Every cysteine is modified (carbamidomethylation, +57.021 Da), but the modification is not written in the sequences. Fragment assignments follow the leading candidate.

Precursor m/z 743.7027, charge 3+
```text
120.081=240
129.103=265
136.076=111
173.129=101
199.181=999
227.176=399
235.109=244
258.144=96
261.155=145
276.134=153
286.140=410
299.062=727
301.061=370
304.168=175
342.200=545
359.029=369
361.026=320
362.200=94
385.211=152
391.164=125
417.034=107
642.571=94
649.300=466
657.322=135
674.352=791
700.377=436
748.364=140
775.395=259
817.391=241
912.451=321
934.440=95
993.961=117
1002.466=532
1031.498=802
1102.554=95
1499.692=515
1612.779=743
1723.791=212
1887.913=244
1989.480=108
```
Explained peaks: 261.155 (y2 +NK); 362.200 (y3 +T); 674.352 (y6 +PTN); 775.395 (y7 +T); 912.451 (y8 +H); 657.322 (y11++ +THY); 1499.692 (y13 +AD); 1612.779 (y14 +L); 1887.913 (y16 +FQ); 227.176 (b2 +LL); 342.200 (b3 +D); 934.440 (b16++); 129.103 (y1-H2O); 1723.791 (y15-NH3); 199.181 (a2); 276.134 (internal FQ); 391.164 (internal DFQ); 120.081 (imm F); 136.076 (imm Y)
Matches:
1. LLDFQLADTHYHTPTNTNK [secure]
Formula: C99H149N27O32; Precursor mass error: +0.0 ppm; Matched intensity: 51%; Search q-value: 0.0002; From protein: Phosphatidylinositol 4-phosphate 3-kinase C2 domain-containing subunit alpha isoform X1 (LOC113507614, A0A7E5X1F8); Location: 726-744; Measured neutral mass: 2228.086 Da; Stretches of unproven order: F4-Q5, A7-D8, T9-Y11, P14-N16, N18-K19

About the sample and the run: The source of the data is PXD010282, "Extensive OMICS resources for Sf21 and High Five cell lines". The study's record names Spodoptera frugiperda and Trichoplusia ni. Conditions of this sample: strain: High Five; material: cells; extract: tryptic peptides, high pH reversed-phase prefractionated; method: MaxQuant Andromeda peak list, HCD FTMS. Proteins were subjected to digestion with trypsin. Fragment m/z values are singly charged equivalents where a charge could be assigned, and as recorded otherwise.